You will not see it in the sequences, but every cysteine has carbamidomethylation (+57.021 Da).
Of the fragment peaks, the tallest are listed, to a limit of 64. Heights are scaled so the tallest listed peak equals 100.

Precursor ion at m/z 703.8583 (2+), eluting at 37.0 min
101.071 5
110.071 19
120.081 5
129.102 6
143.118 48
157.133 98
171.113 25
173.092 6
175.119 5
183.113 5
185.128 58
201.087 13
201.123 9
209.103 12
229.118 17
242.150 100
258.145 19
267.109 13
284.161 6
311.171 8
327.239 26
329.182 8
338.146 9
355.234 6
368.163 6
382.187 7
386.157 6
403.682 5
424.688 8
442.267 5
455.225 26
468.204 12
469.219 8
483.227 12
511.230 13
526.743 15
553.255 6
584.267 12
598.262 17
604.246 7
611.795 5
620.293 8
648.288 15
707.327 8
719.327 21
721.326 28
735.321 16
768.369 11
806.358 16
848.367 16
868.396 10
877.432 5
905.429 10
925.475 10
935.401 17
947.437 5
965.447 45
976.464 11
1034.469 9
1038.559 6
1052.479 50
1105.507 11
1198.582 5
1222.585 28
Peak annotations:
immonium H: 110.071
immonium F: 120.081
internal LG-CO: 143.118
a2: 157.133
internal LG: 171.113
internal AE-CO: 173.092
internal IS-H2O: 183.113
b2: 185.128
internal AE: 201.087
internal IS: 201.123
internal HA: 209.103
y2-H2O: 229.118
b3: 242.150
internal GIS: 258.145
internal HE: 267.109
a4: 327.239
internal EHA: 338.146
b4: 355.234
internal PFH: 382.187
b5: 442.267
y4: 455.225
internal SPFH: 469.219
y8++: 483.227
internal PFHE: 511.230
y9++: 526.743
y5: 584.267
y11++: 611.795
internal PFHEH: 648.288
internal PFHEHA: 719.327
y6: 721.326
y7: 868.396
y8-H2O: 947.437
y8: 965.447
y9-H2O: 1034.469
y9: 1052.479
y11: 1222.585
Best hit: ALGISPFHEHAEV
Match confidence: 99%
Close rivals: -
PTMs: none
Monoisotopic mass: 1405.6990 Da
Error: +2.2 ppm
Intensity explained: 76%
Cleavages seen: 8 of 12
Protein's organism: Homo sapiens

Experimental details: Species sampled: Homo sapiens. The sample: clinical group: histologically normal; time: adult; material: lung; extract: basic reversed-phase peptide fractionation; method: basic reversed-phase fractionation, LTQ Orbitrap Velos; fraction: 22. Peptide fragmentation: HCD.